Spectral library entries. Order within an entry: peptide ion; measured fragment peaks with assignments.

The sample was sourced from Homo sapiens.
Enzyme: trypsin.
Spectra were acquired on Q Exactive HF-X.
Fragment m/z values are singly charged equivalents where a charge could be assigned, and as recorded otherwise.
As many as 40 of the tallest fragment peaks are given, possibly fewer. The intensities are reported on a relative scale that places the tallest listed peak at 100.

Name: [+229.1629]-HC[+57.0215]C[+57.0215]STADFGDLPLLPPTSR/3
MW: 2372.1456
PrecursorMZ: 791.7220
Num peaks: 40
110.071 12 Imm-H
120.081 32 Imm-F
136.076 10
175.119 18 y1
183.150 26 int LP-CO
211.145 31 int LP
230.171 69 intact tag
315.260 27
320.125 11 int DFG
343.255 65
367.230 18 b1
400.277 12
445.306 42
460.252 13 y4
497.273 10
527.261 13 b2
540.278 17 y5-NH3
557.305 80 y5
601.396 18
611.382 10
629.391 63
659.297 16 a3
670.390 14 y6
687.291 23 b3
746.450 16
756.313 9 b4-H2O
764.460 100
774.323 13 b4
839.350 17
857.361 31 b5-H2O
875.372 12 b5
880.527 51 y8
887.598 42
928.398 9 b6-H2O
946.410 9 b6
1061.436 73 b7
1157.696 17
1221.694 13
1255.767 24
1380.553 29 b10
Confidence in the match: 99%

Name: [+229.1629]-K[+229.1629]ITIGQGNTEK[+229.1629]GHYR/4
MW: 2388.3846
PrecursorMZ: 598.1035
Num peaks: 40
110.072 7 Imm-H
136.076 4 Imm-Y
175.119 14 y1
230.171 23 intact tag
532.265 3 y4
559.435 9 a1
587.429 11 b1
672.519 9 a2
700.513 7 b2
757.535 3
773.566 5 a3
801.562 17 b3
886.651 5 a4
889.523 5 y5
914.646 5 b4
971.668 4 b5
1099.726 5 b6
1156.748 4 b7
1177.533 3
1270.791 4 b8
1290.676 4 y9
1475.759 9 y11
1588.842 5 y12
1689.893 5 y13
1802.975 3 y14
1858.142 4 b11
1915.162 6 b12
2024.227 8 a13
2052.220 5 b13
2075.148 11
2079.160 9
2160.234 4
2189.253 3
2198.224 4
2216.255 15
2232.270 76
2345.371 6
2372.373 11
2389.079 7
2389.394 100 prec
Confidence in the match: 99%